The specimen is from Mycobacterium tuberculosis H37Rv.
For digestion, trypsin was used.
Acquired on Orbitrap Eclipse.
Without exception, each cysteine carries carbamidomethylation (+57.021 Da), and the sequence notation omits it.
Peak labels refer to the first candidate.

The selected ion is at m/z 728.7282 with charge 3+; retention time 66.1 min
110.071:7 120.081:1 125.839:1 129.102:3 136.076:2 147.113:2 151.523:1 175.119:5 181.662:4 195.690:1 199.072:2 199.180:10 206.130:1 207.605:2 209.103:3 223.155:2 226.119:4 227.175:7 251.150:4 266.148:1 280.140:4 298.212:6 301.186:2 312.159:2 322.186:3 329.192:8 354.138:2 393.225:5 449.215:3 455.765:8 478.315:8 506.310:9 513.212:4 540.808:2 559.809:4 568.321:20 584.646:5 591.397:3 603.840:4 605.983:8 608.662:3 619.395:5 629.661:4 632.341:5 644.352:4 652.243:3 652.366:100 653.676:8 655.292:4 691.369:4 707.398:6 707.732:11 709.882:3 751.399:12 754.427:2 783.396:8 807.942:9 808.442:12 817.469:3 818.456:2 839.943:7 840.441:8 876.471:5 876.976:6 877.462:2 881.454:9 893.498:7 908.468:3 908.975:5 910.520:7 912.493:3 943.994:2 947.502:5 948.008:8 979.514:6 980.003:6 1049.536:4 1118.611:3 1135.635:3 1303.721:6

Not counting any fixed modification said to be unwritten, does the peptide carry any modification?
Yes. Modification(s): oxidation on M7.

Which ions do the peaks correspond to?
{"110.07": "immonium H", "175.12": "y1", "199.18": "a2", "209.10": "int AH", "223.16": "int HL-CO", "226.12": "int PQ", "227.18": "b2", "251.15": "int HL", "266.15": "int PAP", "280.14": "int AAH", "298.21": "b3", "322.19": "int AHL", "329.19": "y3", "393.23": "int IAAH", "455.77": "y8++", "478.32": "a5", "506.31": "b5", "513.21": "int HLM(ox)D", "559.81": "y10-NH3++", "568.32": "y10++", "591.40": "a6", "603.84": "y11++", "619.40": "b6", "629.66": "y17+++", "652.37": "y12++", "707.40": "precursor-CH4SO+++", "707.73": "precursor-CH4SO+++ 13C", "709.88": "y13++", "751.40": "y14-CH4SO++", "783.40": "y14++", "807.94": "y15-CH4SO++", "808.44": "y15-CH4SO++ 13C", "839.94": "y15++", "840.44": "y15++ 13C", "876.47": "y16-CH4SO++", "876.98": "y16-CH4SO++ 13C", "881.45": "b8", "893.50": "y8-NH3", "908.47": "y16++", "908.98": "y16++ 13C", "910.52": "y8", "943.99": "y17++", "947.50": "y18-CH4SO++", "948.01": "y18-CH4SO++ 13C", "979.51": "y18++", "1049.54": "b10", "1118.61": "y10-NH3", "1135.64": "y10", "1303.72": "y12"}

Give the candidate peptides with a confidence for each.
* LIAAHLM(ox)DPAPQPSQLRPGR (99%)